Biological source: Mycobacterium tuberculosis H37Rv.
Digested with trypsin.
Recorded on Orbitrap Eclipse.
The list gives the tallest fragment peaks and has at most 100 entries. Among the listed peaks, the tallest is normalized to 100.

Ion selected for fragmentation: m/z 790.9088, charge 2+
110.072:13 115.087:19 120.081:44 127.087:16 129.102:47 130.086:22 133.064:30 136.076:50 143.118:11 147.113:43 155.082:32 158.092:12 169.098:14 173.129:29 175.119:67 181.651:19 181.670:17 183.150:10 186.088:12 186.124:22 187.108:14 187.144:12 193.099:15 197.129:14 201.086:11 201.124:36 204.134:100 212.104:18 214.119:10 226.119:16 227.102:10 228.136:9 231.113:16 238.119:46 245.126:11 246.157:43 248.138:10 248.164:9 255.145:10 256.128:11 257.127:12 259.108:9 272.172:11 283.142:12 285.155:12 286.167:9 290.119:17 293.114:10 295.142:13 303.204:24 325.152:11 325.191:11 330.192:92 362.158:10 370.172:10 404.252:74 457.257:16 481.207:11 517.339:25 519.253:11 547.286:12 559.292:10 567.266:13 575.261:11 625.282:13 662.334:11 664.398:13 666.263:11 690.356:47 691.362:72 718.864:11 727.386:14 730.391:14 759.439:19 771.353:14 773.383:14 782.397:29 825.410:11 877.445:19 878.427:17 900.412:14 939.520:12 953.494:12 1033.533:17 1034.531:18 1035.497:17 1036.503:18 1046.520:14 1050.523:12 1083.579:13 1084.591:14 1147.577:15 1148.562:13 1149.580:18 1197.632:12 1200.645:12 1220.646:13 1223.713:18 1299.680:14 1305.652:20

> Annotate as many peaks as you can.
immonium F at 120.081; y1-H2O at 129.102; y1-NH3 at 130.086; y1 at 147.113; y2-H2O at 186.124; y2-NH3 at 187.108; y2 at 204.134; GPG internal at 212.104; b3 at 226.119; PGT-H2O internal at 238.119; a4 at 255.145; PGT internal at 256.128; b4 at 283.142; y3 at 303.204; PGTN internal at 370.172; y4 at 404.252; b6-NH3 at 481.207; y5 at 517.339; y6 at 664.398; prec-NH3++ at 782.397; y8 at 939.520; y10 at 1083.579; y10 M+1 at 1084.591; y11 at 1197.632

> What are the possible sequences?
AGPGTNGSQFFITVGK
ID confidence: secure

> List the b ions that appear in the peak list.
b3 and b4.